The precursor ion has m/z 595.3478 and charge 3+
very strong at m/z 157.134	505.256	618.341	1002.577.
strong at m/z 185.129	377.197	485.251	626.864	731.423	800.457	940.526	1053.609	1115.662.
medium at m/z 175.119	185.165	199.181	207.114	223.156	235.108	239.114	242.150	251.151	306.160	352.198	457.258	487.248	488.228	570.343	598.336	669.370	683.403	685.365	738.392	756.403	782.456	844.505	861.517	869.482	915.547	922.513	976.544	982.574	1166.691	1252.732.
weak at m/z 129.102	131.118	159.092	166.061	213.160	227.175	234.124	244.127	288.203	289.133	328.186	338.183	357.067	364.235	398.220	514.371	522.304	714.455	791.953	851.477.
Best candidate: AISFIHLSALLLQAMR
P(correct): 0.99
Modified residues: none; Formula: C82H138N22O20S; Calculated monoisotopic mass: 1783.0178 Da; Explained intensity: 82%; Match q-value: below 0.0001; Species: Photorhabdus laumondii; Observed mass: 1783.022 Da
Ions assigned: 175.119 y1+ +R | 306.160 y2+ +M | 377.197 y3+ +A | 505.256 y4+ +Q | 618.341 y5+ +L | 731.423 y6+ +L | 844.505 y7+ +L | 915.547 y8+ +A | 1002.577 y9+ +S | 1115.662 y10+ +L | 626.864 y11++ +H | 683.403 y12++ +I | 800.457 y14++ +SF | 185.129 b2+ +AI | 669.370 b6+ | 782.456 b7+ +L | 869.482 b8+ +S | 940.526 b9+ +A | 1053.609 b10+ +L | 1166.691 b11+ +L | 289.133 y2-NH3+ | 487.248 y4-H2O+ | 488.228 y4-NH3+ | 851.477 b8-H2O+ | 922.513 b9-H2O+ | 157.134 a2+ | 199.181 internal LL-CO | 207.114 internal SF-CO | 223.156 internal IH-CO | 227.175 internal LL | 235.108 internal SF | 242.150 internal LQ | 251.151 internal IH | 338.183 internal HLS | 364.235 internal IHL | 398.220 internal FIH | 485.251 internal SFIH

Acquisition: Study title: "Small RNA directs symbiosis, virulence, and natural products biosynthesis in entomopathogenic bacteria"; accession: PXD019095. This one is from Photorhabdus laumondii. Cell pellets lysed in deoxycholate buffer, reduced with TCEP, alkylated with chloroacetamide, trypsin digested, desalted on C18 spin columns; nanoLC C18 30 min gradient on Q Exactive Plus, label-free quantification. The proteins were cleaved with trypsin.